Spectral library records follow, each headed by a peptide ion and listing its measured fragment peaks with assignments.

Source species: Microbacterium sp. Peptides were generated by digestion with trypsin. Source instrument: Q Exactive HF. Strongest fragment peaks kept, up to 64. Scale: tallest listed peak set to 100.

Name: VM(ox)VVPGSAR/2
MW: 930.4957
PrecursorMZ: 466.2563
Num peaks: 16
70.066 8 Imm-P
72.081 49 Imm-V
84.081 10
86.097 17
129.102 29
136.076 11
166.087 75
175.119 12 y1
183.113 11 b2-64
213.807 11
230.084 13
247.111 100 b2
346.179 35 b3
487.261 92 y5
586.331 30 y6
685.399 47 y7
P(correct): 99%